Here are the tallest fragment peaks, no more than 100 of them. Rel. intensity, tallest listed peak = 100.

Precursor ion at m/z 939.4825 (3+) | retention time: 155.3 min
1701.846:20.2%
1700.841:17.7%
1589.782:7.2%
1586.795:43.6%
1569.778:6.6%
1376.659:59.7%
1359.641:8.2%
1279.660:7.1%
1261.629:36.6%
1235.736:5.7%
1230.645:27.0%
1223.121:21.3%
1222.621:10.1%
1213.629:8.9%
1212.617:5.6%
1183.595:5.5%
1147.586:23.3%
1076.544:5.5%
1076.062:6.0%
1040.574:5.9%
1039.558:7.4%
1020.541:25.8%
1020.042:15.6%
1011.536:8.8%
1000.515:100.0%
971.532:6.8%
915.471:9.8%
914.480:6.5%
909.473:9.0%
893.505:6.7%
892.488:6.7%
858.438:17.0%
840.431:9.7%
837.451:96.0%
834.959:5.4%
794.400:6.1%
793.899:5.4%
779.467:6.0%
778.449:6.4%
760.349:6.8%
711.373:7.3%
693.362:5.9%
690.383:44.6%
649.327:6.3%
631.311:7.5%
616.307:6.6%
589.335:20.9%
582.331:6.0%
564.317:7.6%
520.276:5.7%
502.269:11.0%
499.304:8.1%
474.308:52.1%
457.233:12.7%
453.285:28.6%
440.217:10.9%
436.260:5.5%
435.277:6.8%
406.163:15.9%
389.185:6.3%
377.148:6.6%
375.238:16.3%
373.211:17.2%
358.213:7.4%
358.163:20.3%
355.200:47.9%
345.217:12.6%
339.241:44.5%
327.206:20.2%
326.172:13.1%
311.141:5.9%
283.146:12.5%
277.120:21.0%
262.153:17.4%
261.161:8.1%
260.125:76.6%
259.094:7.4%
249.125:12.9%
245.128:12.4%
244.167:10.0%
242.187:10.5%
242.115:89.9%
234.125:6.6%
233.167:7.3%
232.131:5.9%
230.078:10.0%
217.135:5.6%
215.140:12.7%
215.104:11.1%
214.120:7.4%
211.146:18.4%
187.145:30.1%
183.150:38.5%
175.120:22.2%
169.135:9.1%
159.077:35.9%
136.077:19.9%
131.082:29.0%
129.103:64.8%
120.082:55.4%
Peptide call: SATIFEEPLKNPIDNFYFTDVISR
Chance of being right: 0.99
Also possible: none
Mods: none
Molecular formula: C130H194N30O40
Error: +6.7 ppm
Share of listed intensity explained: 80%
Backbone bonds with an ion: 19 of 23
Taxon: Candida albicans
Precursor neutral mass: 2815.426 Da
Marked peaks:
  175.120 y1
  262.153 y2
  375.238 y3
  474.308 y4
  589.335 y5
  690.383 y6
  837.451 y7
  1000.515 y8
  1147.586 y9
  1261.629 y10
  1376.659 y11
  1586.795 y13
  793.899 y13(2+)
  1700.841 y14
  1020.042 y17(2+)
  1222.621 y20(2+)
  159.077 b2
  260.125 b3
  373.211 b4
  520.276 b5
  649.327 b6
  1230.645 b11
  245.128 y2-NH3
  358.213 y3-NH3
  1359.641 y11-NH3
  1569.778 y13-NH3
  1011.536 y17-NH3(2+)
  242.115 b3-H2O
  355.200 b4-H2O
  502.269 b5-H2O
  760.349 b7-H2O
  1213.629 b11-NH3
  131.082 a2
  232.131 a3
  345.217 a4
  183.150 internal PL-CO
  187.145 internal TI-CO
  211.146 internal PL
  215.104 internal DV
  215.140 internal TI
  230.078 internal DN
  233.167 internal IF-CO
  242.187 internal LK
  249.125 internal FT
  259.094 internal EE
  261.161 internal IF
  277.120 internal FE
  283.146 internal FY-CO
  311.141 internal FY
  326.172 internal PID
  339.241 internal PLK
  377.148 internal DNF
  406.163 internal FEE
  440.217 internal NPID
  453.285 internal PLKN
  120.082 immonium F
  136.077 immonium Y
  794.400 y13(2+) iso1
  1020.541 y17(2+) iso1
  1223.121 y20(2+) iso1
  1701.846 y14 iso1

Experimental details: The sample comes from Candida albicans. Recorded for this sample: material: isolated mitochondria; extract: FASP trypsin digest. Peptides were generated by digestion with trypsin. Precursors were fragmented using HCD; instrument: LTQ Orbitrap Elite.